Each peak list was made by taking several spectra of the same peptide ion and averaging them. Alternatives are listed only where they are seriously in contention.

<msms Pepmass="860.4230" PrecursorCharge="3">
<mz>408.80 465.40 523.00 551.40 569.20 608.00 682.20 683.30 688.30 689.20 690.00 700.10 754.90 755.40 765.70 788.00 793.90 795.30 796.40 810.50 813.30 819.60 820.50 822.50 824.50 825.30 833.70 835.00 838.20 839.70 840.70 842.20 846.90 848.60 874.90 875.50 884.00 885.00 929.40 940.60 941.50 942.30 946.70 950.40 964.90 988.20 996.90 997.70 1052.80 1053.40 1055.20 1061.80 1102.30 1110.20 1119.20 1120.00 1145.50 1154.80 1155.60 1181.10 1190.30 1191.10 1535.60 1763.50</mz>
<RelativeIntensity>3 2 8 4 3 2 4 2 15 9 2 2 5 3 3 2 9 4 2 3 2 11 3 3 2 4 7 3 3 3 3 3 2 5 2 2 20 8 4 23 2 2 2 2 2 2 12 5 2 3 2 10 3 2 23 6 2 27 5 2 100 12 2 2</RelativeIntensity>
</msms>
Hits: {"SIAADELLEEMYIGDLKPGTEER": "99%"}
Modified residues: none
Calculated monoisotopic mass: 2578.2472 Da
Backbone bonds with an ion: 15 of 22
Species: Schizosaccharomyces pombe
Peak assignments: 408.80 [y7²⁺], 523.00 [y9²⁺], 551.40 [y10²⁺], 569.20 [b6-H2O], 608.00 [y11²⁺], 688.30 [y6], 754.90 [y13²⁺], 793.90 [y21³⁺], 810.50 [y14-H2O²⁺], 813.30 [b8], 819.60 [y14²⁺], 874.90 [y15-H2O²⁺], 884.00 [y15²⁺], 929.40 [y8], 940.60 [y16²⁺], 996.90 [y17²⁺], 1061.80 [y18²⁺], 1110.20 [y19-H2O²⁺], 1119.20 [y19²⁺], 1154.80 [y20²⁺], 1181.10 [y21-H2O²⁺], 1190.30 [y21²⁺], 1535.60 [b14]

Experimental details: The sample originates from Schizosaccharomyces pombe. Fragmentation mode: CID. Expect fragment mass errors of up to 0.5 m/z.